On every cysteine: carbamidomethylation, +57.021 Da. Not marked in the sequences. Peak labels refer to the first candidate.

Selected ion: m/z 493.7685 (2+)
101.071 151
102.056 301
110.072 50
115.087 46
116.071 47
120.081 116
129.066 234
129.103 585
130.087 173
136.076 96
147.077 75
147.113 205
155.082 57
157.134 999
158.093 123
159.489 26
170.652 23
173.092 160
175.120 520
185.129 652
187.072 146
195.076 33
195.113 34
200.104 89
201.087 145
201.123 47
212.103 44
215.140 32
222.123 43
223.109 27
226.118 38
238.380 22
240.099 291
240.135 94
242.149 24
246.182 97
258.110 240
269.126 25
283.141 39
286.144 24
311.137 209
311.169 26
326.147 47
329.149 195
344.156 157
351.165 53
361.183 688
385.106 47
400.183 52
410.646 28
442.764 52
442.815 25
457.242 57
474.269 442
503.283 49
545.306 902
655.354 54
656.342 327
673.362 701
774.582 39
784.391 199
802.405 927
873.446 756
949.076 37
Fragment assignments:
101.071,imm. Q
102.056,imm. E
157.134,a2+
158.093,y1-NH3+
173.092,int. AE-CO
175.120,y1+
185.129,b2+
187.072,int. GE
200.104,int. QA
201.087,int. AE
240.099,int. EQ-H2O
242.149,int. ALG
258.110,int. EQ
311.137,int. AEQ-H2O
329.149,int. AEQ
344.156,y3-NH3+
361.183,y3+
400.183,int. AEQA
457.242,y4-NH3+
474.269,y4+
545.306,y5+
655.354,y6-H2O+
656.342,y6-NH3+
673.362,y6+
784.391,y7-H2O+
802.405,y7+
873.446,y8+
Rank 1: LAEQALGER
ID confidence: 0.99
Modified residues: none
Monoisotopic mass: 985.5193 Da
Error: +3.2 ppm
Bond coverage: 7 of 8
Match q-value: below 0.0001
Order not shown by the fragments: G7-E8

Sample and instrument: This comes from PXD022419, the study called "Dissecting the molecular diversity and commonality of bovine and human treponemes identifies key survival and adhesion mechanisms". Recorded for this sample: material: cell pellet. The peptides result from digestion with trypsin. Measured on Q Exactive.